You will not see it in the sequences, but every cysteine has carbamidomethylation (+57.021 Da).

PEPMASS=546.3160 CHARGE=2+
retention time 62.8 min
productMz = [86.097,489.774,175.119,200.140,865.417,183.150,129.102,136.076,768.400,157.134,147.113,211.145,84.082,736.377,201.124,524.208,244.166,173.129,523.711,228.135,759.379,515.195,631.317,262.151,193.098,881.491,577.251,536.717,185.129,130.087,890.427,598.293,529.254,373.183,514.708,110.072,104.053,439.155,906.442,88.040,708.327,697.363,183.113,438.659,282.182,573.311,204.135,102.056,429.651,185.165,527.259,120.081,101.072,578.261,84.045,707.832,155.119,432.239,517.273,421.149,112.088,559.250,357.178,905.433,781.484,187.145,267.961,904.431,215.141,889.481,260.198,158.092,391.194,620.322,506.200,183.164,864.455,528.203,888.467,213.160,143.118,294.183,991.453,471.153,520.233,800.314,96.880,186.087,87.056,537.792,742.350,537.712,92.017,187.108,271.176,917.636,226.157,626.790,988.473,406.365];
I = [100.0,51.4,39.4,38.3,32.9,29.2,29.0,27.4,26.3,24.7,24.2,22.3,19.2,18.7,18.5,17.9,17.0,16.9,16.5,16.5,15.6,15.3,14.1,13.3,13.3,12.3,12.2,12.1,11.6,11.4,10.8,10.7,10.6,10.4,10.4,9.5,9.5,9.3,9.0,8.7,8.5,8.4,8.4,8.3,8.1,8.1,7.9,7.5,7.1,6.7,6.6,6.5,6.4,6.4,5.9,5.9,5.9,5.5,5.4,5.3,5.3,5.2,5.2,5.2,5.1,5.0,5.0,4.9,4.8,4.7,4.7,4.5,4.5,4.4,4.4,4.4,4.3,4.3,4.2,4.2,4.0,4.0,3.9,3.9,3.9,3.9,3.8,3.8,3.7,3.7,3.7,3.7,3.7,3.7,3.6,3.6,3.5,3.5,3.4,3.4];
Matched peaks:
* 86.097 = Imm-L/I
* 489.774 = y10++
* 183.150 = a2
* 129.102 = y1-H2O
* 768.400 = y8
* 147.113 = y1
* 211.145 = b2
* 84.082 = Imm-K-NH3
* 881.491 = y9
* 130.087 = y1-NH3
* 598.293 = y6
* 110.072 = Imm-H
* 697.363 = y7
* 282.182 = internal-PIA
* 204.135 = y2
* 102.056 = Imm-E
* 527.259 = y5
* 84.045 = Imm-E-H2O
* 432.239 = y9-H2O++
* 864.455 = y9-NH3
* 187.108 = y2-NH3
Shortlist:
#1 LPIAVAHGEGK	secure
Monoisotopic mass: 1090.6135 Da; Precursor error: +3.6 ppm; Explained intensity: 36%; Cleavages seen: 8 of 10; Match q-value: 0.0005; Protein match: Phosphoribosylformylglycinamidine synthase (ADE6, P38972); Protein positions: 1248-1258; Organism: Saccharomyces cerevisiae; Order not fixed by the main ion series: H7-E9

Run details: The sample material stems from Saccharomyces cerevisiae. The study asks how nucleocytoplasmic shuttling of the yeast mRNA decay factor Xrn1, imported by the karyopherin Kap120 through two nuclear localization sequences, controls mRNA synthesis and decay. Proteomics runs profile the interactome of FLAG-tagged Xrn1 purified from yeast. FLAG-tagged Xrn1 interactome affinity purified from yeast, separated by SDS-PAGE, in-gel trypsin digestion, LC-MS/MS on Q Exactive. Experimental condition: treatment: anti-FLAG pull-down (bait Xrn1-FLAG); extract: SDS-PAGE in-gel tryptic digest. Proteolysis: trypsin. Fragmentation was carried out by HCD, with Q Exactive as the instrument.